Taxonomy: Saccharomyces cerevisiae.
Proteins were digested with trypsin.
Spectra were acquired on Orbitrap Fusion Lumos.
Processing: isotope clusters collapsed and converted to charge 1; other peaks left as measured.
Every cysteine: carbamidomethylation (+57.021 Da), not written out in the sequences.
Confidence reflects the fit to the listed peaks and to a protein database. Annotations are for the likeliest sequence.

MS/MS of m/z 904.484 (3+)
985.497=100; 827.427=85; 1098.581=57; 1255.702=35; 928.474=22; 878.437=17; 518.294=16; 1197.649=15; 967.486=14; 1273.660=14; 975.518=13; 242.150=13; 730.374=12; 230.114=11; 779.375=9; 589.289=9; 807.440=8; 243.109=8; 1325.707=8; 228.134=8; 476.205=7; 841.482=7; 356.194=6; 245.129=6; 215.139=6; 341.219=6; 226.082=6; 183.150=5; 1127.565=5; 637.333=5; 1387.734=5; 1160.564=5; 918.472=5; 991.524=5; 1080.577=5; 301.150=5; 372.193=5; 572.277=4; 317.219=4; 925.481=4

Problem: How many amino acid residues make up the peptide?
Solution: Its length is 24 residues.

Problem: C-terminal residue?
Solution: The residue is arginine (R).

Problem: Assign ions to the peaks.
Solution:
518.294: y(4)
730.374: y(6)
827.427: y(7)
928.474: y(8)
985.497: y(9)
1098.581: y(10)
1197.649: y(11)
1325.707: y(12)
301.150: b(3)
918.472: b(8)
1160.564: b(10)
1273.660: b(11)
637.333: b(11)^2
807.440: b(14)^2
967.486: y(9)-18
1080.577: y(10)-18
572.277: b(10)-17^2
215.139: int(TL)
228.134: int(LN)
242.150: int(QL)
243.109: int(NQ)
341.219: int(LQV)
356.194: int(NQL)

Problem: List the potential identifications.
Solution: GKDYVNQLNQILQVLGTPPDETLR
Posterior probability: 0.99

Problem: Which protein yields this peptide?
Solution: Mitogen-activated protein kinase SLT2/MPK1 (SLT2, Q00772), residues 235 to 258.

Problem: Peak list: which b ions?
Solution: b3, b8, b10, b11 and b14.